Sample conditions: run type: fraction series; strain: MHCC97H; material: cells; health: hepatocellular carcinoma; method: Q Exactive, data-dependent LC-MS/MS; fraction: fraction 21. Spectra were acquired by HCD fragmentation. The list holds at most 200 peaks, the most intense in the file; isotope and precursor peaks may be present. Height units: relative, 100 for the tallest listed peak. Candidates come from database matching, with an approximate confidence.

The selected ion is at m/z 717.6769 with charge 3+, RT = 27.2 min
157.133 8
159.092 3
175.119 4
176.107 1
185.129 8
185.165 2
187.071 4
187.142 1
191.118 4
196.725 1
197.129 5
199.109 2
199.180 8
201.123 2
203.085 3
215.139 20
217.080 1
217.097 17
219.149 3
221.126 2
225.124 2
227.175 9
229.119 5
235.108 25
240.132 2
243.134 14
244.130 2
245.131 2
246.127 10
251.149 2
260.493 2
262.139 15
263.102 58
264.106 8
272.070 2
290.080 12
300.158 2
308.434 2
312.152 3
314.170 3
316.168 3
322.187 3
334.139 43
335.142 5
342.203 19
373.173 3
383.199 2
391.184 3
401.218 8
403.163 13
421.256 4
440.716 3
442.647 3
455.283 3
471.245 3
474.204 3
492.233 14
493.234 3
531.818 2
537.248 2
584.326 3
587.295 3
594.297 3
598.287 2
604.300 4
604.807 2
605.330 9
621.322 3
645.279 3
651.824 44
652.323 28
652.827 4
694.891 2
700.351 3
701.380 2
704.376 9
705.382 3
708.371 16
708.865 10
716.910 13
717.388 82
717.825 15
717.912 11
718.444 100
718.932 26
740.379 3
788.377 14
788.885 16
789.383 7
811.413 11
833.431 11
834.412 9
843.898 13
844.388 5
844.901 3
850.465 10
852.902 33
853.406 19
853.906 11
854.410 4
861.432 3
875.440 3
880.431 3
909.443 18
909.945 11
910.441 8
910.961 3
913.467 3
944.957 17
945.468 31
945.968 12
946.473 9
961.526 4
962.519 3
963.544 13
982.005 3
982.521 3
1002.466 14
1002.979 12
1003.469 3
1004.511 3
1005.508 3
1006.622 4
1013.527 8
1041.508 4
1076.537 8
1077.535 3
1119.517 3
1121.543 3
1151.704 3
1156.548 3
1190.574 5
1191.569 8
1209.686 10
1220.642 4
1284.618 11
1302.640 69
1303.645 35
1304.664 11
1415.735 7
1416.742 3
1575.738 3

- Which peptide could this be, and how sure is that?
  FDALEC(+57.02)LPEDKEVLTEDK
Certainty: 99%
Other candidates: -

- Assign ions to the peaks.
  262.139 is y2 +DK, 391.184 is y3 +E, 492.233 is y4 +T, 704.376 is y6 +VL, 833.431 is y7 +E, 961.526 is y8 +K, 1076.537 is y9 +D, 1302.640 is y11 +PE, 651.824 is y11++, 1415.735 is y12 +L, 708.371 is y12++, 1575.738 is y13 +C(+57.02), 788.377 is y13++, 852.902 is y14++ +E, 909.443 is y15++ +L, 944.957 is y16++ +A, 1002.466 is y17++ +D, 263.102 is b2 +FD, 334.139 is b3 +A, 244.130 is y2-H2O, 373.173 is y3-H2O, 587.295 is y5-H2O, 594.297 is y10-H2O++, 1284.618 is y11-H2O, 843.898 is y14-H2O++, 844.388 is y14-NH3++, 235.108 is a2, 157.133 is internal AL-CO, 185.129 is internal AL, 187.071 is internal DA, 187.142 is internal LT-CO, 197.129 is internal LT-H2O, 201.123 is internal EV-CO, 215.139 is internal LT, 225.124 is internal LE-H2O, 229.119 is internal EV, 243.134 is internal LE, 272.070 is internal EC(+57.02)-H2O, 290.080 is internal EC(+57.02), 314.170 is internal ALE, 342.203 is internal EVL, 403.163 is internal LEC(+57.02), 474.204 is internal ALEC(+57.02), 264.106 is b2 isotope, 335.142 is b3 isotope, 493.234 is y4 isotope, 652.323 is y11++ isotope, 652.827 is y11++ 2nd isotope, 705.382 is y6 isotope, 788.885 is y13++ isotope, 789.383 is y13++ 2nd isotope, 853.406 is y14++ isotope, 853.906 is y14++ 2nd isotope, 854.410 is y14++ 3rd isotope, 909.945 is y15++ isotope, 910.441 is y15++ 2nd isotope, 1077.535 is y9 isotope, 1303.645 is y11 isotope, 1416.742 is y12 isotope

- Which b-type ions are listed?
  b2 and b3.

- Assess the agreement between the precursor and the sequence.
  The mass error is 0.0 ppm, as the calculated m/z is 717.6769.